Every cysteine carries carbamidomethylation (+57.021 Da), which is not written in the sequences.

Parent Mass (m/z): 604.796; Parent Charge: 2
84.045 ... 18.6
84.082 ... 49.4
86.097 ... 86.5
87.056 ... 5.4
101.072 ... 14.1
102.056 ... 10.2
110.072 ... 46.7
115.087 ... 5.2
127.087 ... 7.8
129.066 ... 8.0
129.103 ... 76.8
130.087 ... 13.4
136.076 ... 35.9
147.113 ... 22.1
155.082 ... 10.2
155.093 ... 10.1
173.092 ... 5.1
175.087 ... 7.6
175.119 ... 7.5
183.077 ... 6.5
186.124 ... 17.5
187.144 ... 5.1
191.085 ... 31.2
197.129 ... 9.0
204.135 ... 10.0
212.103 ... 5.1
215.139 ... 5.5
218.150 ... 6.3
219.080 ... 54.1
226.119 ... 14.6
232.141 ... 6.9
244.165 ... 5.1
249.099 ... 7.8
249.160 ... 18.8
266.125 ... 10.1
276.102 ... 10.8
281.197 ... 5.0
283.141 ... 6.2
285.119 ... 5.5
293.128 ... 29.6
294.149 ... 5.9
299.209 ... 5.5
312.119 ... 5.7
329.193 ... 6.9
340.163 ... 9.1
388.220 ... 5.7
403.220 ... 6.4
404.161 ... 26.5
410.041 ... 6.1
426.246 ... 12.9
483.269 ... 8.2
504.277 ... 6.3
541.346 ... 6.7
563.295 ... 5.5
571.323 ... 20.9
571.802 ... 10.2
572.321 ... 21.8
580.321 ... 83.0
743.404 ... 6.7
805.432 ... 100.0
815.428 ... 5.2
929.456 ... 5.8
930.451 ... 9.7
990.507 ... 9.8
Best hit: M(ox)AGQPQPGPPGR
Match confidence: confident
PTMs: oxidation on M1
Elemental formula: C50H81N17O16S
Theoretical neutral mass: 1207.5768 Da
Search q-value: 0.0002
From protein: SEC24 homolog A, COPII coat complex component (SEC24A, A0A671Y1X2)
Neutral mass: 1207.577 Da
Order not fixed by the main ion series: M1-A2, P5-Q6
Fragment assignments:
- 84.045: immonium Q-NH3
- 101.072: immonium Q
- 155.082: b2-CH4SO
- 175.119: y1
- 191.085: a2
- 212.103: b3-CH4SO
- 219.080: b2
- 232.141: y2
- 276.102: b3
- 283.141: internal GQP
- 329.193: y3
- 340.163: b4-CH4SO
- 403.220: y8(2+)
- 404.161: b4
- 426.246: y4
- 483.269: y5
- 563.295: y6-NH3
- 580.321: y6
- 805.432: y8
- 990.507: y10

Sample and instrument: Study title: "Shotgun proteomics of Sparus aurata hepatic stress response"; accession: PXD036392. Species of origin: Sparus aurata. The proteins were cleaved with trypsin. Mass spectrometer used: Q Exactive.